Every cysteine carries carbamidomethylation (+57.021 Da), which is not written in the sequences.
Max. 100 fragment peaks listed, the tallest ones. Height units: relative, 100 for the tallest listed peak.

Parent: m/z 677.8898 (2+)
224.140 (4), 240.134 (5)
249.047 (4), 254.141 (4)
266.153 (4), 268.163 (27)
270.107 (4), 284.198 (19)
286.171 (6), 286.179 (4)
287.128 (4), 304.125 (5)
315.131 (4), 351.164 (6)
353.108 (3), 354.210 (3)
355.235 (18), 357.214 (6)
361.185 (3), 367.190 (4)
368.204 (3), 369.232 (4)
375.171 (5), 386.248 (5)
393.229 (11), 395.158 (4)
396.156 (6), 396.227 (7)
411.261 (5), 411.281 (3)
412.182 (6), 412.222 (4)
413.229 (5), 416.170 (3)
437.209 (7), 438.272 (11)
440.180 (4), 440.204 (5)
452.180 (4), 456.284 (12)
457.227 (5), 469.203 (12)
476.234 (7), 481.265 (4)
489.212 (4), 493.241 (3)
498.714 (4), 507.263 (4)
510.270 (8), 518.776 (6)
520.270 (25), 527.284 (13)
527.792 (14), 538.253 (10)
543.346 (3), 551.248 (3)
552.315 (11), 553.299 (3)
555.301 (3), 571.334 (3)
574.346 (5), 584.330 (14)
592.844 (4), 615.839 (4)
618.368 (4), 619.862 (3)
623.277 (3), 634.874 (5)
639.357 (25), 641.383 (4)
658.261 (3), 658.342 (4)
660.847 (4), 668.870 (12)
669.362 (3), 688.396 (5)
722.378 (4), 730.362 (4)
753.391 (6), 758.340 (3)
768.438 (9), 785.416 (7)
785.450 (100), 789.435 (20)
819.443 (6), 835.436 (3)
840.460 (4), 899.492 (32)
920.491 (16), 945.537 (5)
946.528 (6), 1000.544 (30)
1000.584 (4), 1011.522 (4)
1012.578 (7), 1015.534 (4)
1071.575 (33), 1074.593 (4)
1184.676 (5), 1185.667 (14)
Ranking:
  AVIATNPNALTAAK - 0.99
Modified residues: none
Chemical formula: C59H103N17O19
Monoisotopic mass: 1353.7616 Da
Intensity explained: 44%
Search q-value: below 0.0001
Protein: Enantioselective peptide amidase (CCNA_02558, A0A0H3C9E2)
Position in protein: 76-89
Organism: Caulobacter vibrioides
Order not fixed by the main ion series: A1-V2, A9-K14
Annotation: 284.20: b3 | 286.18: int(IAT) | 355.24: b4 | 357.21: int(ALTA) | 393.23: y8²⁺ | 396.23: int(PNAL) | 438.27: b5-H2O | 456.28: b5 | 527.28: y11-H2O²⁺ | 552.32: b6-H2O | 553.30: b6-NH3 | 574.35: y6 | 584.33: y12-NH3²⁺ | 592.84: y12²⁺ | 668.87: prec-H2O²⁺ | 669.36: prec-NH3²⁺ | 688.40: y7 | 768.44: y8-NH3 | 785.45: y8 | 835.44: b9-NH3 | 899.49: y9 | 1000.54: y10 | 1071.58: y11 | 1184.68: y12

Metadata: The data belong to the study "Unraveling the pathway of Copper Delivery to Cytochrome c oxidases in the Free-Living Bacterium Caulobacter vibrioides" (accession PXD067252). The origin of the sample is Caulobacter vibrioides NA1000. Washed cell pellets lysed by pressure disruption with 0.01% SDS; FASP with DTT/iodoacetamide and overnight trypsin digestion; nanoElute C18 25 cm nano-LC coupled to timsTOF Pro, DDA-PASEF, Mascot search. Recorded for this sample: strain: NA1000; material: whole cells. Cleaved with trypsin. Note that the instrument was timsTOF Pro.